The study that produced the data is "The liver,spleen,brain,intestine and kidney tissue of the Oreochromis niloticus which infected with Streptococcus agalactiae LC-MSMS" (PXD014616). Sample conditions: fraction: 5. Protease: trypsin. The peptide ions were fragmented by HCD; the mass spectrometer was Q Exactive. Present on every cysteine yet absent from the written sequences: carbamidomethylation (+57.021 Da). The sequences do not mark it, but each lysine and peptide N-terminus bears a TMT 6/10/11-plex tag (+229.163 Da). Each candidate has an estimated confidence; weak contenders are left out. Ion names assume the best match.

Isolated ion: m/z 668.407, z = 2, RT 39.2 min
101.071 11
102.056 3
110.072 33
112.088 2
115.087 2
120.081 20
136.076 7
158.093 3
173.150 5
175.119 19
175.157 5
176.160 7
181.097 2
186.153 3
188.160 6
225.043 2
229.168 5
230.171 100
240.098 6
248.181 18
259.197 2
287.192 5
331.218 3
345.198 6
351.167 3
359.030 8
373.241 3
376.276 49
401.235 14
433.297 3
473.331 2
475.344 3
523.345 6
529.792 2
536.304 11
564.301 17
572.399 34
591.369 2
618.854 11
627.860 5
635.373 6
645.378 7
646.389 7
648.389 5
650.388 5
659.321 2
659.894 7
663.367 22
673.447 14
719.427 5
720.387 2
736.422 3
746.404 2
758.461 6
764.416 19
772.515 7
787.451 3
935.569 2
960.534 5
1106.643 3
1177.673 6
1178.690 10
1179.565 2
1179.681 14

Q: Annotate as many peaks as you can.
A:
Y immonium 136.08
intact tag 230.17
a1 259.20
b1 287.19
a2 373.24
y1 376.28
b2 401.24
y2 475.34
a3 536.30
b3 564.30
y3 572.40
a4 635.37
parent-17(2+) 659.89
b4 663.37
y4 673.45
a5 736.42
b5-18 746.40
b5 764.42
y5 772.52
y6 935.57
b7 960.53

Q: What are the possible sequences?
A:
1. GNYVTPVK (very strong)

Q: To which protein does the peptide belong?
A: Pro-cathepsin H (CTSH, A0A669EHD4), residues 117 to 124.

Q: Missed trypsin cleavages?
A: No.